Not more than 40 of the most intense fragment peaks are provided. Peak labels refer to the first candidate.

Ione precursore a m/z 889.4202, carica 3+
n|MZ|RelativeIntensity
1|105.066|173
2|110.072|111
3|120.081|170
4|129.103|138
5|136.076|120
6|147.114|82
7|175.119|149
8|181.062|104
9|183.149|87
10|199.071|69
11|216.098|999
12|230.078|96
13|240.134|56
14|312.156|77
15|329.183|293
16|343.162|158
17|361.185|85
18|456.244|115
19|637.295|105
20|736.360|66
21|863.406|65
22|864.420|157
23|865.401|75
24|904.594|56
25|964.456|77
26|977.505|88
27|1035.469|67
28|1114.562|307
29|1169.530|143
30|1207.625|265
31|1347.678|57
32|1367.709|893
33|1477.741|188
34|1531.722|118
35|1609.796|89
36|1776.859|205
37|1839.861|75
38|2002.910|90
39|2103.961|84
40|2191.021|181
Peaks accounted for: y1 +R (175.12), y3 +GE (361.19), y5 +FE (637.30), y6 +V (736.36), y7 +Q (864.42), y8 +I (977.51), y9 +H (1114.56), y12 +PGV (1367.71), y14 +NQ (1609.80), y16 +S[+27.9949]D (1839.86), y17 +Y (2002.91), y18 +T (2103.96), y19 +S (2191.02), y20 2+ +F (1169.53), b2 +SQ (216.10), b3 +I (329.18), y13-H2O (1477.74), b2-NH3 (199.07), b3-NH3 (312.16), internal DN (230.08), imm. H (110.07), imm. F (120.08), imm. Y (136.08)
Top candidate: SQIFSTYS[+27.9949]DNQPGVHIQVFEGER
Probability: 0.75
Lower-ranked matches: SQIFST[+27.9949]YSDNQPGVHIQVFEGER (confidence 0.05); SQIFS[+27.9949]TYSDNQPGVHIQVFEGER (confidence 0.05)
These differ only in where the modification sits.
Neutral mass: 2665.239 Da

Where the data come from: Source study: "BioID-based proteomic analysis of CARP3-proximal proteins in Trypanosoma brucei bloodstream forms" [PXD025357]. Sample organism: Trypanosoma brucei. Recorded for this sample: material: cells; time: bloodstream form. Digestion: trypsin. Data were collected on Q Exactive. Note that fragments of known charge are reported as if singly charged.